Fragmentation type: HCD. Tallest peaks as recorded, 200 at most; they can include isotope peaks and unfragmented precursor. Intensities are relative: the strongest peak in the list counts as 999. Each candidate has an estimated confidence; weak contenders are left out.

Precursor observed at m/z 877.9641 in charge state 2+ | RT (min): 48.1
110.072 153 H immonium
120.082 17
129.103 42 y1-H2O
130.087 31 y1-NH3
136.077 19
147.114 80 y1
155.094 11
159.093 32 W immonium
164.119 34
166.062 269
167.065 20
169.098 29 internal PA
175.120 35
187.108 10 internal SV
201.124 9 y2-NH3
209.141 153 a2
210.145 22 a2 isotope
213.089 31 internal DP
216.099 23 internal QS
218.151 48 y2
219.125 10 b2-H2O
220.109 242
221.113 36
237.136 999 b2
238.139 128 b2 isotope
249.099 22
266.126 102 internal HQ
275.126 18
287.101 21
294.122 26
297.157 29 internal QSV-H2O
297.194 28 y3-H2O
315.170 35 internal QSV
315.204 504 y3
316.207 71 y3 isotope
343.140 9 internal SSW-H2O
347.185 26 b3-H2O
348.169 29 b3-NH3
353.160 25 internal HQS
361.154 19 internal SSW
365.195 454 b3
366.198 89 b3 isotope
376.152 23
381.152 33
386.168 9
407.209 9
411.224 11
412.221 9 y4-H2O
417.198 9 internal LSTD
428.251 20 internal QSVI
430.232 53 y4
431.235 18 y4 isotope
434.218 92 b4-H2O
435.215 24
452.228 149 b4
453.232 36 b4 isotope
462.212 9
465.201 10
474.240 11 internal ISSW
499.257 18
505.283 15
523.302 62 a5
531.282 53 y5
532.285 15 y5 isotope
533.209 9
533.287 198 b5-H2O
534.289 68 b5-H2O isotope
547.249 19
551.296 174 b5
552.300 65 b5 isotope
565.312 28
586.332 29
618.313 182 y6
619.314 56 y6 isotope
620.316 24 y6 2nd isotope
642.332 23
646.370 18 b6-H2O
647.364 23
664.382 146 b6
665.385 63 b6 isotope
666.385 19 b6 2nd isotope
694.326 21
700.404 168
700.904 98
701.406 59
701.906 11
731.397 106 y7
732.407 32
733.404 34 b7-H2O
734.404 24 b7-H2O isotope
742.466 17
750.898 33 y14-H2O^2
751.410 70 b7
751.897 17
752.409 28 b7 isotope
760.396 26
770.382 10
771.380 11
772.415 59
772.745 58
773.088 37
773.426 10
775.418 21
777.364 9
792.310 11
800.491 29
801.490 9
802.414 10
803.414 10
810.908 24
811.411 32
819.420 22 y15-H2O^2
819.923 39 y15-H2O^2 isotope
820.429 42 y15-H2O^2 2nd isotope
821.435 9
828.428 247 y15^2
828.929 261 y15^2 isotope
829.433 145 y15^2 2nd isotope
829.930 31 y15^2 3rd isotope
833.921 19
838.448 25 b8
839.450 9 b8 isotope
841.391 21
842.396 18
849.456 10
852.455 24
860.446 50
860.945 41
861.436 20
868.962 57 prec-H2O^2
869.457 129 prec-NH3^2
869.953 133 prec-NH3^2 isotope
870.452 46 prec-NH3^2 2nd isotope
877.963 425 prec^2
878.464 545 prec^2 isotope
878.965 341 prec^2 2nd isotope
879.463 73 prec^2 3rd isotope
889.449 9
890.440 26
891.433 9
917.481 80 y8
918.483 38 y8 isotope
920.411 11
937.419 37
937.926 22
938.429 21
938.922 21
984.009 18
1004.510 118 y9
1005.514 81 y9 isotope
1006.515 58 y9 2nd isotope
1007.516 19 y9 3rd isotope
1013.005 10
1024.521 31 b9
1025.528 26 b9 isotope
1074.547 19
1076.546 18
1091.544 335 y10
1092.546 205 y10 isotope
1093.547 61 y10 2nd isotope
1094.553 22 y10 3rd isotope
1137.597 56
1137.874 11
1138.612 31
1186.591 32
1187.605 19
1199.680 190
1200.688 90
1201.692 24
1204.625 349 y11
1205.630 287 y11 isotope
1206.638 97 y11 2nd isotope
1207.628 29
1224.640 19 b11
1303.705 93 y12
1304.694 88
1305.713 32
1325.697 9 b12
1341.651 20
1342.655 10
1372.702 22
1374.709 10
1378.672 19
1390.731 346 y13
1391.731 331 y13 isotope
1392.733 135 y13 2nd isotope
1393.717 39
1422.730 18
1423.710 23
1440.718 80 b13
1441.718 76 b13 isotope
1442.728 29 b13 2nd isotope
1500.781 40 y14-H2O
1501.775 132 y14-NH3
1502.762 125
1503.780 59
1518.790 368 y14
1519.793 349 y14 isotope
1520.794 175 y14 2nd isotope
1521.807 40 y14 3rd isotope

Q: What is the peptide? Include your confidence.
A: VHQSVISSWLSTDPAK
How sure: confident, 99%
Other contenders: none found

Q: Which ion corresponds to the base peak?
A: The ion b2 gives the peak at m/z 237.136; it corresponds to the first 2 residues (VH), charge 1+.

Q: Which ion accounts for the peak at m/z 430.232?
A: Assignment for m/z 430.232: y4, i.e. the last 4 residues (DPAK), charge 1+.